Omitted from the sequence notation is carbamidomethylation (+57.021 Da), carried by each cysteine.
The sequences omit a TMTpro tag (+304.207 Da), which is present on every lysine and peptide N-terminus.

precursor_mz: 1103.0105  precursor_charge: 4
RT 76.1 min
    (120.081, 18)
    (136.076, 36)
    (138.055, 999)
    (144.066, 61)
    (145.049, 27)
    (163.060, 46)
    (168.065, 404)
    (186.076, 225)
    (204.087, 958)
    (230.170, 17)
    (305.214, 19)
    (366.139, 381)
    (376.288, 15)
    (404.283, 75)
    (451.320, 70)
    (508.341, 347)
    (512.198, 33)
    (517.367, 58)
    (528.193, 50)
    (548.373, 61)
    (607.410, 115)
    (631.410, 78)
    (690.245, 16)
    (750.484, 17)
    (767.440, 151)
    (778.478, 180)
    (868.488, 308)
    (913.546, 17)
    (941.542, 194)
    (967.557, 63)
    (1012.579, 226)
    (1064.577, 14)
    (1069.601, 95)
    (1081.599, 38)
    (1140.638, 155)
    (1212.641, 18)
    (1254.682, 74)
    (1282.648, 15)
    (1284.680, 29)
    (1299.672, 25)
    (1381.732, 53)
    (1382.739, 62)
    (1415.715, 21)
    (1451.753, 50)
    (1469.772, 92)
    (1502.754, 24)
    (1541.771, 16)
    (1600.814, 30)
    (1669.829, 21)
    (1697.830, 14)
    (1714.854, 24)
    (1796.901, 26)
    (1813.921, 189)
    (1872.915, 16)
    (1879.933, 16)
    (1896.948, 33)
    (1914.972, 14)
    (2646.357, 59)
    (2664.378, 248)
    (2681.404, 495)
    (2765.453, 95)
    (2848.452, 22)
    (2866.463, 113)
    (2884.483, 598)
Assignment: VINFYAGANQSMNVTCVGK with an N-glycan of composition HexNAc3Hex6Fuc1 (+1727.613 Da); the site is not settled (confidence 0.90)
Measured neutral mass: 4408.013 Da
Identified fragments: y1 451.320, y2 508.341, y3 607.410, y4 767.440, y5 868.488, y6 967.557, y7 1081.599, y8 1212.641, y9 1299.672, y11 1541.771, y13 1669.829, b1 404.283, b2 517.367, b3 631.410, b4 778.478, b5 941.542, b6 1012.579, b7 1069.601, b8 1140.638, b9 1254.682, b10 1382.739, b11 1469.772, b12 1600.814, b13 1714.854, b14 1813.921, b15 1914.972, y7-NH3 1064.577, y9-NH3 1282.648, b11-H2O 1451.753, b13-NH3 1697.830, b14-NH3 1796.901, b15-H2O 1896.948, a1 376.288, a4 750.484, a5 913.546, HexNAc fragment 138.055, HexNAc fragment 144.066, HexNAc-2H2O 168.065, HexNAc-H2O 186.076, HexNAc 204.087, HexHexNAc 366.139, HexHexNAcFuc 512.198, Hex2HexNAc 528.193, Y0 2681.404, Y1 2884.483, imm F 120.081, imm Y 136.076, whole tag 305.214

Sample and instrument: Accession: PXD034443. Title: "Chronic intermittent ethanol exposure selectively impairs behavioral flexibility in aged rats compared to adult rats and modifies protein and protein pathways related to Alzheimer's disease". Sample: Rattus norvegicus. The sample was digested using trypsin. Tandem mass spectra were obtained on Q Exactive HF.